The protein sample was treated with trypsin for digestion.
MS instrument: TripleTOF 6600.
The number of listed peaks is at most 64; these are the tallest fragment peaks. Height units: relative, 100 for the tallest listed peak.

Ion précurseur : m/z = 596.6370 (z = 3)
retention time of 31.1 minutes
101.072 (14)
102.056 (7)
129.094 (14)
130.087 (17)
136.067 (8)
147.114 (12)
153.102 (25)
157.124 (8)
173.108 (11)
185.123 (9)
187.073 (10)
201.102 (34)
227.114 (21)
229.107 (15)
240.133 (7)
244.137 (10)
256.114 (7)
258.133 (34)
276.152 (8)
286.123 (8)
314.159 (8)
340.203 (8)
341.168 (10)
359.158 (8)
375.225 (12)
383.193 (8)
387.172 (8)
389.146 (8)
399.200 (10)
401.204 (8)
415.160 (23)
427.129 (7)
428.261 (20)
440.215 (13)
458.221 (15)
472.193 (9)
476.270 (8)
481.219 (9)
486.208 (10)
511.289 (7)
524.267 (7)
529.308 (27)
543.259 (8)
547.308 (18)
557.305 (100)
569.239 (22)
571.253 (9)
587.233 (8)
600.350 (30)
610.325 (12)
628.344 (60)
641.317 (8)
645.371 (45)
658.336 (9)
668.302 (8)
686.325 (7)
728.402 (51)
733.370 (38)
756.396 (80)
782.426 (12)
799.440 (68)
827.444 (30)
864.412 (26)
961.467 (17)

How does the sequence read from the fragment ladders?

The precursor sits at m/z 596.6370 with charge 3+, so the neutral mass is 1786.889 Da.

y ladder, read from the C-terminal end, beginning with water plus a proton (19.018):
y1 147.114: +128.096 = K
y2 276.152: +129.038 = E
y3 375.225: +99.073 = V
y4 476.270: +101.045 = T
y5 547.308: +71.038 = A
y ion 733.370: +186.062 = possibly W, or A + D, or E + G (order not shown)
y ion 864.412: +131.042 = M
y ion 961.467: +97.055 = P
What remains between the final y ion and the whole peptide (MH+)? 826.43 = a gap, left open

Beginning at a proton (1.007), read the b ions from the N-terminus:
b2 244.137: +243.130 = possibly D + K, or R + S (order not shown)
b4 428.261: +184.124 = possibly A + L/I (order not shown)
b5 557.305: +129.044 = E
b6 628.344: +71.039 = A
b7 756.396: +128.052 = Q
b8 827.444: +71.048 = A

Putting the steps together: [243.130][184.124]EAQAPM[186.062]ATVEK. This is not a full sequence.

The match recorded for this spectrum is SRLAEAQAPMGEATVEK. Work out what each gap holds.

243.130 = SR (calculated 243.133)
184.124 = LA (calculated 184.121)
186.062 = GE (calculated 186.064)
Its calculated mass is 1786.888 Da, and the precursor gives 1786.889.

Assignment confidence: 99%
Peak identities: 147.11 is y1, 276.15 is y2, 375.23 is y3, 476.27 is y4, 547.31 is y5, 733.37 is y7, 864.41 is y8, 961.47 is y9, 244.14 is b2, 428.26 is b4, 557.31 is b5, 628.34 is b6, 756.40 is b7, 827.44 is b8, 130.09 is y1-NH3, 529.31 is y5-H2O, 658.34 is y6-H2O, 227.11 is b2-NH3, 340.20 is b3-NH3, 610.33 is b6-H2O, 600.35 is a6, 728.40 is a7, 799.44 is a8, 187.07 is int GE, 286.12 is int PMG, 359.16 is int GEAT, 389.15 is int MGEA, 401.20 is int EATV, 101.07 is imm Q, 102.06 is imm E